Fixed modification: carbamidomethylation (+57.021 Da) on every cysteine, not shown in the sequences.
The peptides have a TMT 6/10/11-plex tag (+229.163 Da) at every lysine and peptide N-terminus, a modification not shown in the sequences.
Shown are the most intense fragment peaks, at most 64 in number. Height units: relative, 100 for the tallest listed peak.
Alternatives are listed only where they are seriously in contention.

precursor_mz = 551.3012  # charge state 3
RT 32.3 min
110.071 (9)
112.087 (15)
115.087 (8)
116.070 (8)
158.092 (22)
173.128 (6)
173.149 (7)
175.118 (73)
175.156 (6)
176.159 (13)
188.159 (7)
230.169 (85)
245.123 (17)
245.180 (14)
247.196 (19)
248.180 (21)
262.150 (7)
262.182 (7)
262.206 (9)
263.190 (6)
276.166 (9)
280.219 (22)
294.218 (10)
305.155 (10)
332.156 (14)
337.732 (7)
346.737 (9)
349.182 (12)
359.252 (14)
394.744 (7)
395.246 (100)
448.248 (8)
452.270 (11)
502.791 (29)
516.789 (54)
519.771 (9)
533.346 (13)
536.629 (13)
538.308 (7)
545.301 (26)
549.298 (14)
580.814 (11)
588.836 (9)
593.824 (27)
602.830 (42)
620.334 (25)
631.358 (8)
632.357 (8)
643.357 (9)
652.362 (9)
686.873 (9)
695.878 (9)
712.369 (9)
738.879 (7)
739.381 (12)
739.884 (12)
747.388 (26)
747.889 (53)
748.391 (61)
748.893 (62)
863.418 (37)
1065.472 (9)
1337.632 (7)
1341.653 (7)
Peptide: KSDNEATVSSR [0.99]
Chemical formula: C62[13C]8H120N18[15N]2O25
Precursor error: -7.6 ppm
Cleavages seen: 10 of 10
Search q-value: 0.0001
Protein: 5'-3' exoribonuclease 1 (Xrn1, P97789)
Protein positions: 1414-1424
Observed mass: 1650.882 Da
Residues the ladder does not order: none
Interpreted peaks:
110.071 (9) <?>
112.087 (15) <imm R-NH3>
115.087 (8) <?>
116.070 (8) <?>
158.092 (22) <y1-NH3>
173.128 (6) <?>
173.149 (7) <?>
175.118 (73) <y1>
175.156 (6) <?>
176.159 (13) <?>
188.159 (7) <?>
230.169 (85) <tag ion>
245.123 (17) <y2-NH3>
245.180 (14) <?>
247.196 (19) <?>
248.180 (21) <?>
262.150 (7) <y2>
262.182 (7) <?>
262.206 (9) <?>
263.190 (6) <?>
276.166 (9) <?>
280.219 (22) <?>
294.218 (10) <b1 2+>
305.155 (10) <?>
332.156 (14) <y3-NH3>
337.732 (7) <b2 2+>
346.737 (9) <?>
349.182 (12) <y3>
359.252 (14) <?>
394.744 (7) <?>
395.246 (100) <b3 2+>
448.248 (8) <y4>
452.270 (11) <b4 2+>
502.791 (29) <?>
516.789 (54) <b5 2+>
519.771 (9) <?>
533.346 (13) <?>
536.629 (13) <?>
538.308 (7) <?>
545.301 (26) <precursor-H2O 3+>
549.298 (14) <y5>
580.814 (11) <?>
588.836 (9) <?>
593.824 (27) <b7-H2O 2+>
602.830 (42) <b7 2+>
620.334 (25) <y6>
631.358 (8) <?>
632.357 (8) <?>
643.357 (9) <b8-H2O 2+>
652.362 (9) <b8 2+>
686.873 (9) <b9-H2O 2+>
695.878 (9) <b9 2+>
712.369 (9) <?>
738.879 (7) <?>
739.381 (12) <?>
739.884 (12) <?>
747.388 (26) <?>
747.889 (53) <?>
748.391 (61) <?>
748.893 (62) <?>
863.418 (37) <y8>
1065.472 (9) <y10>
1337.632 (7) <?>
1341.653 (7) <?>

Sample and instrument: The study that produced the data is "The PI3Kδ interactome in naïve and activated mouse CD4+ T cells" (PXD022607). The sample was obtained from Mus musculus. The proteins underwent trypsin digestion. Measured on Q Exactive Plus (HCD).